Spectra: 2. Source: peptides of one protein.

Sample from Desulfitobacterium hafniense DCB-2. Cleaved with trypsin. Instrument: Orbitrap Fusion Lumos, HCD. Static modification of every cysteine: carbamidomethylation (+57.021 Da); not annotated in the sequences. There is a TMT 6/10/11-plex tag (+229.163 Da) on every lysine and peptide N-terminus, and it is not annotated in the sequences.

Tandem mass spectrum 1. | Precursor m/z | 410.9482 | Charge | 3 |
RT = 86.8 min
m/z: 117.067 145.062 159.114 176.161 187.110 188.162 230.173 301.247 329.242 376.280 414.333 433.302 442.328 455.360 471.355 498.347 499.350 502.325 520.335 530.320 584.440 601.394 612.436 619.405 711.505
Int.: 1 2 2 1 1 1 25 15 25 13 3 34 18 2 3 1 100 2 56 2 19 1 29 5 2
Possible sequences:
- VIGIVSGK	99%
Ion assignments:
117.067 → internal SG-CO
145.062 → internal SG
159.114 → internal VS-CO
187.110 → internal VS
230.173 → cleaved tag
301.247 → a1
329.242 → b1
376.280 → y1
414.333 → a2
433.302 → y2
442.328 → b2
471.355 → a3
499.350 → b3
502.325 → y3-H2O
520.335 → y3
584.440 → a4
601.394 → y4-H2O
612.436 → b4
619.405 → y4
711.505 → b5

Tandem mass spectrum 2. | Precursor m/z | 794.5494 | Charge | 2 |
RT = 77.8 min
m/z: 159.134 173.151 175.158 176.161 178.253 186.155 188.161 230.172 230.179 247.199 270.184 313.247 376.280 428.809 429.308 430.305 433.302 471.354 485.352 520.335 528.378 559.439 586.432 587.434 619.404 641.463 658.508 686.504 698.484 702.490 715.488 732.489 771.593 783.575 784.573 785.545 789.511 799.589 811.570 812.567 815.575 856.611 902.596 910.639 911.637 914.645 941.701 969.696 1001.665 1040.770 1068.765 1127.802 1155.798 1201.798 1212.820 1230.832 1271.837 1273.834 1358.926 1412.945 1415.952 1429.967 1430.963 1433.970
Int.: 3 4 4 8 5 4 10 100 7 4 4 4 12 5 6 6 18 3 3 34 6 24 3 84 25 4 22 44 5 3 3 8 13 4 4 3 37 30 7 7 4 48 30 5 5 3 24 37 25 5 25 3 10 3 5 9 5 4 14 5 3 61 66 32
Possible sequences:
- KVIGIVSGK	99%
Ion assignments:
230.172 → cleaved tag
270.184 → internal VIG
376.280 → y1
428.809 → b4++
433.302 → y2
485.352 → b5++
520.335 → y3
559.439 → a1
587.434 → b1
619.404 → y4
658.508 → a2
686.504 → b2
732.489 → y5
771.593 → a3
785.545 → parent-H2O++
789.511 → y6
799.589 → b3
856.611 → b4
902.596 → y7
941.701 → a5
969.696 → b5
1001.665 → y8
1040.770 → a6
1068.765 → b6
1127.802 → a7
1155.798 → b7
1212.820 → b8

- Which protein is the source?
  Iron-sulfur cluster carrier protein (Dhaf_1985, B8FRB0).

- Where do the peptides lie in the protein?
  KVIGIVSGK (38-46), VIGIVSGK (39-46).

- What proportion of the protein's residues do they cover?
  Sequence coverage: 9/282 residues, 3%.